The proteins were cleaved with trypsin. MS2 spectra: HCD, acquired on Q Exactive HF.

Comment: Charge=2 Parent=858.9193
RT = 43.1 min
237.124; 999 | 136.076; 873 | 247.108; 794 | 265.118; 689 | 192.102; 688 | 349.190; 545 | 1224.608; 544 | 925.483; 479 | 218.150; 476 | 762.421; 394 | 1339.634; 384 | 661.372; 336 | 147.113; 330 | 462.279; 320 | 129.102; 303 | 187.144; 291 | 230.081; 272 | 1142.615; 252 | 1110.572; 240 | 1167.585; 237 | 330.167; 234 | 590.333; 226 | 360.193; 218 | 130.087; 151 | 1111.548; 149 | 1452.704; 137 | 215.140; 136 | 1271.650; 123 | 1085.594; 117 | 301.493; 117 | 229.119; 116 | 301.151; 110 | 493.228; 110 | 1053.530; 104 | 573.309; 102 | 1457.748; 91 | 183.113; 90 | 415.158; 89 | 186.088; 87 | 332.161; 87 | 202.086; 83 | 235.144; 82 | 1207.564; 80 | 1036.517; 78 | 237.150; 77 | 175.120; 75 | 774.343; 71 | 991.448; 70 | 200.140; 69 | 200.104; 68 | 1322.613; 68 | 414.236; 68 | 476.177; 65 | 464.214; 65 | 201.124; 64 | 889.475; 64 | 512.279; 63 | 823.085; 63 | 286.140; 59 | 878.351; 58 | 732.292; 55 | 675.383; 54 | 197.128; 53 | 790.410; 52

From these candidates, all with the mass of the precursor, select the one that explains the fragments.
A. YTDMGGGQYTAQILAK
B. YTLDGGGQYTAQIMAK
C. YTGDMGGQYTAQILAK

B: YTLDGGGQYTAQIMAK.

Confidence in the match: 99%
Fragment ions: y(1)-H2O 129.102 | y(1)-NH3 130.087 | immonium Y 136.076 | y(1) 147.113 | internal GQ 186.088 | internal TL-CO 187.144 | internal TL-H2O 197.128 | internal AQ 200.104 | y(2)-H2O 200.140 | y(2)-NH3 201.124 | internal TL 215.140 | y(2) 218.150 | internal LD 229.119 | a(2) 237.124 | b(2)-H2O 247.108 | b(2) 265.118 | internal LDG 286.140 | internal TAQ 301.151 | internal TLD 330.167 | y(3)-NH3 332.161 | y(3) 349.190 | b(3)-H2O 360.193 | internal TAQI 414.236 | y(4) 462.279 | internal QYTA 464.214 | b(4) 493.228 | y(5)-NH3 573.309 | y(5) 590.333 | y(6) 661.372 | y(7) 762.421 | b(8)-H2O 774.343 | y(8) 925.483 | y(9)-NH3 1036.517 | y(9) 1053.530 | y(10) 1110.572 | y(11) 1167.585 | y(12) 1224.608 | y(13)-NH3 1322.613 | y(13) 1339.634 | y(14) 1452.704